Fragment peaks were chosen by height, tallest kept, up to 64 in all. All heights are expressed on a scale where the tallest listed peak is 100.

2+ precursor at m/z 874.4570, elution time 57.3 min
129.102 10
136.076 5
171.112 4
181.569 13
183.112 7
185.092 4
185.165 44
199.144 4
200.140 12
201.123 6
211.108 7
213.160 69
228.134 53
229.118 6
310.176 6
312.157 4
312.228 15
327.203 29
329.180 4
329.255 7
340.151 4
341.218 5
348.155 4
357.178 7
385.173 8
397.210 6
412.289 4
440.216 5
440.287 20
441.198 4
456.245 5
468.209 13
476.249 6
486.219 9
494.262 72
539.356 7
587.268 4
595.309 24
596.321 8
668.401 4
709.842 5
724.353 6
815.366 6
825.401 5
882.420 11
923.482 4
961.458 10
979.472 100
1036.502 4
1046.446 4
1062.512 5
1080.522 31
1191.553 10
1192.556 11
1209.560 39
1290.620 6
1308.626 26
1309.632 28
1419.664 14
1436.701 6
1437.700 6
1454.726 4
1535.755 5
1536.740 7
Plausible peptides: {"IVVQVETPGTETPSYK": "99%"}
Mods: none
Monoisotopic mass: 1746.9040 Da
Matched intensity: 88%
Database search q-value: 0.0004
Protein: Rap1 GTPase-activating protein 2 (RAP1GAP2, Q684P5)
Protein's organism: Homo sapiens
Neutral mass: 1746.899 Da
Residues the ladder does not order: I1-V2, Y15-K16
Ion assignments: 979.47 is y9; 494.26 is y4; 213.16 is b2; 228.13 is int. VQ; 185.17 is a2; 1209.56 is y11; 1080.52 is y10; 327.20 is int. VVQ; 1309.63 is y12+i; 1308.63 is y12; 595.31 is y5; 440.29 is b4; 312.23 is b3; 1419.66 is y13-NH3; 200.14 is int. VQ-CO; 1192.56 is y11-H2O+i; 882.42 is y8; 961.46 is y9-H2O; 129.10 is y1-H2O; 1191.55 is y11-H2O; 486.22 is int. PGTET; 385.17 is int. ETPG; 211.11 is int. VE-H2O; 539.36 is b5; 357.18 is int. QVE; 229.12 is int. VE; 724.35 is y6; 1437.70 is y13+i; 201.12 is int. VE-CO; 310.18 is y2; 1290.62 is y12-H2O; 397.21 is y3; 1436.70 is y13; 476.25 is y4-H2O; 1062.51 is y10-H2O; 825.40 is y7; 1535.76 is y14; 136.08 is imm(Y); 709.84 is y13-H2O^2; 456.25 is int. VQVE; 185.09 is int. PS; 348.16 is int. PSY; 199.14 is int. VV; 412.29 is a4; 668.40 is b6

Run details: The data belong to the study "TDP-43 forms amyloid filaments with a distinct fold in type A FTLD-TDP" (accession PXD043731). This sample is of Homo sapiens origin. Enzymatic digestion was performed using chymotrypsin. Instrument: Orbitrap Eclipse, HCD.